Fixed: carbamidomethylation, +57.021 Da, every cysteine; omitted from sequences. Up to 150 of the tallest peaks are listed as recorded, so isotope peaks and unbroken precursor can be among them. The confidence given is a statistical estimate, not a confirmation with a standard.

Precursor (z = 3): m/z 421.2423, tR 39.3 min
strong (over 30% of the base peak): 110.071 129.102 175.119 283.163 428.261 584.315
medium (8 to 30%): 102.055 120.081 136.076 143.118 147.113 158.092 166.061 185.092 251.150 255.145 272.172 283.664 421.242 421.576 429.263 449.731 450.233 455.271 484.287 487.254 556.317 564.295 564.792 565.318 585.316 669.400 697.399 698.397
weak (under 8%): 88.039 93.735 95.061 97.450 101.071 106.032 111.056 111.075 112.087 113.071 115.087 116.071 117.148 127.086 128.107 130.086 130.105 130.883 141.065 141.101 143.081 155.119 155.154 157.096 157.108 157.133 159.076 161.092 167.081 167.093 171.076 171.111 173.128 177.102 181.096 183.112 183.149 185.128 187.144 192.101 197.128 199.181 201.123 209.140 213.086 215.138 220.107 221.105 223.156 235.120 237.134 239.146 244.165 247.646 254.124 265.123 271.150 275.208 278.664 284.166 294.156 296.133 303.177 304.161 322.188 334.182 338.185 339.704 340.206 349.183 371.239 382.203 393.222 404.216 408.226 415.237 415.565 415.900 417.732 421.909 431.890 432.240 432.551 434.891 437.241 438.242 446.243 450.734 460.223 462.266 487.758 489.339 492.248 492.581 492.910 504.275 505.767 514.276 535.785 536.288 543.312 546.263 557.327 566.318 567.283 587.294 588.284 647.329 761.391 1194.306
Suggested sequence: NRLAEIHGVPR
Confidence: 99%
Mods: none | Precursor error: -0.0 ppm | Cleavages seen: 8 of 10 | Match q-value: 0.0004 | Protein match: Dihydropyrimidinase-related protein 4 (Dpysl4, O35098) | Species: Mus musculus | Measured neutral mass: 1260.705 Da | Residues whose order the peaks leave open: N1-R2, L3-A4
Fragment matches: 102.055 [Imm-E]; 110.071 [Imm-H]; 111.075 [Imm-H isotope]; 112.087 [Imm-R-NH3]; 129.102 [int GV-CO]; 130.105 [int GV-CO isotope]; 157.096 [int GV]; 157.108 [y1-H2O]; 157.133 [int LA-CO]; 158.092 [y1-NH3]; 175.119 [y1]; 185.128 [int LA]; 197.128 [int VP]; 223.156 [int IH-CO]; 251.150 [int IH]; 254.124 [b2-NH3]; 255.145 [y2-NH3]; 271.150 [b2]; 272.172 [y2]; 283.163 [y5^2]; 283.664 [y5^2 isotope]; 284.166 [y5^2 2nd isotope]; 294.156 [int HGV]; 339.704 [y6^2]; 340.206 [y6^2 isotope]; 371.239 [y3]; 415.237 [p-H2O^3]; 415.565 [p-NH3^3]; 415.900 [p-NH3^3 isotope]; 417.732 [b7^2]; 421.242 [p^3]; 421.576 [p^3 isotope]; 421.909 [p^3 2nd isotope]; 428.261 [y4]; 429.263 [y4 isotope]; 437.241 [b8-H2O^2]; 446.243 [b8^2]; 455.271 [b4]; 535.785 [b10-NH3^2]; 536.288 [b10-NH3^2 isotope]; 556.317 [a5]; 565.318 [y5]; 566.318 [y5 isotope]; 567.283 [b5-NH3]; 584.315 [b5]; 585.316 [b5 isotope]; 669.400 [a6]; 697.399 [b6]; 698.397 [b6 isotope]

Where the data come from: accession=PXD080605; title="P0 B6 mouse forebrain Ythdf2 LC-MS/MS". The sample comes from Mus musculus. Forebrain lysate co-immunoprecipitated with Ythdf2 antibody or IgG on Protein A/G Dynabeads; SDS-PAGE, in-gel reduction, alkylation and trypsin/Lys-C digestion; C18 cleanup; nanoLC (PepMap C18, 50 cm) on a Q Exactive Plus. Sample details: strain: C57BL/6; material: forebrain; time: postnatal day 0; genotype: Mettl14 conditional knockout (Nestin-Cre); treatment: Ythdf2 antibody pull-down; extract: co-immunoprecipitation, in-gel digest. Enzyme used for proteolysis: trypsin. Fragmentation by HCD; spectra measured on Q Exactive Plus.